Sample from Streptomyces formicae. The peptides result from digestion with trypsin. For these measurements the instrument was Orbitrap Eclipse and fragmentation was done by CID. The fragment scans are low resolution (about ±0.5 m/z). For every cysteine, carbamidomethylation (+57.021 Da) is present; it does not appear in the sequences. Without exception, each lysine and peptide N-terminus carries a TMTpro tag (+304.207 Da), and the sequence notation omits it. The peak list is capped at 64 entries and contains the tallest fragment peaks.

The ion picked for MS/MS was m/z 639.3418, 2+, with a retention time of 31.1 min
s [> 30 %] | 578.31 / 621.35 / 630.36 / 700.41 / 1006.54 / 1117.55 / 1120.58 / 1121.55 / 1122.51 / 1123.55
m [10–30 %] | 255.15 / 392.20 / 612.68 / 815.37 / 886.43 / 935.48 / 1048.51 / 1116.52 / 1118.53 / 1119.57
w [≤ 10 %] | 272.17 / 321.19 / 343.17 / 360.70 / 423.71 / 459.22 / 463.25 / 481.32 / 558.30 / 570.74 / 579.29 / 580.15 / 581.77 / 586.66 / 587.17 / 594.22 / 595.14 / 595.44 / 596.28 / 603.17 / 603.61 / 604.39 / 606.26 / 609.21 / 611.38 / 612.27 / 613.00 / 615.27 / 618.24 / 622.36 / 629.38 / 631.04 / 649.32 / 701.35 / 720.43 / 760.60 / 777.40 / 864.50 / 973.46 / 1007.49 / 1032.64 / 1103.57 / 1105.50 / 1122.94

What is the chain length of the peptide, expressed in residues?
The peptide is 11 residues long.

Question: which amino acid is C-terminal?
Arginine, written R.

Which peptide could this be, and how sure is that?
SADAAGSAAPR, probability 0.99

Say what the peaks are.
255.15 -> y2-17; 272.17 -> y2; 343.17 -> y3; 392.20 -> b1; 463.25 -> b2; 558.30 -> y6; 578.31 -> b3; 579.29 -> b3+i; 611.38 -> y7-18; 621.35 -> a4; 629.38 -> y7; 630.36 -> prec-18^2; 649.32 -> b4; 700.41 -> y8; 701.35 -> y8+i; 720.43 -> b5; 777.40 -> b6; 815.37 -> y9; 864.50 -> b7; 886.43 -> y10; 935.48 -> b8; 1006.54 -> b9; 1007.49 -> b9+i; 1103.57 -> b10

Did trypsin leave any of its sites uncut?
No site was missed.